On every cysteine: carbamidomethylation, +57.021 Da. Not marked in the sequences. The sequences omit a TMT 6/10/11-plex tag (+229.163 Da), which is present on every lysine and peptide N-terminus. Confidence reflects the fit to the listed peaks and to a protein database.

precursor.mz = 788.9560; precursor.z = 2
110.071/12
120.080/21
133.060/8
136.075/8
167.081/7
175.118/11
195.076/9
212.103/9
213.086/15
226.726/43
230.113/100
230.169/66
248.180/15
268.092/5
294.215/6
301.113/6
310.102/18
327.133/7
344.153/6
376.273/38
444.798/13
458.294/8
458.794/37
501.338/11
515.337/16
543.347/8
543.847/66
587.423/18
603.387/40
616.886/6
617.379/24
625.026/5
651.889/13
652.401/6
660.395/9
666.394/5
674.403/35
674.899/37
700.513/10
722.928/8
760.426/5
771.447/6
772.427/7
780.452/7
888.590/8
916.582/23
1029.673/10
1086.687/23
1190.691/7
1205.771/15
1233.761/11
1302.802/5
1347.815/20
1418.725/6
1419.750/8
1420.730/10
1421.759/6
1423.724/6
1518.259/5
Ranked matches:
1. KLSELGFNPN: almost certain, 99%
Molecular formula: C66[13C]8H119N15[15N]2O20
Calculated mass: 1575.9026 Da
Matched intensity: 58%
Precursor neutral mass: 1575.897 Da
Interpreted peaks:
133.06  y1
230.11  y2
344.15  y3
587.42  b1
700.51  b2
916.58  b4
1029.67  b5
515.34  b5(2+)
1086.69  b6
543.85  b6(2+)
1233.76  b7
617.38  b7(2+)
1347.82  b8
674.40  b8(2+)
722.93  b9(2+)
212.10  y2-H2O
213.09  y2-NH3
327.13  y3-NH3
888.59  a4
1205.77  a7
780.45  precursor-NH3(2+)
120.08  immonium F
230.17  intact tag
674.90  b8(2+)+i

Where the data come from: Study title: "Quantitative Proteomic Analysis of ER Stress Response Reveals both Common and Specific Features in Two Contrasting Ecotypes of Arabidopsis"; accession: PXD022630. Organism(s): Arabidopsis thaliana. The proteins had been digested by trypsin. The spectra come from Q Exactive, and fragmentation was by HCD.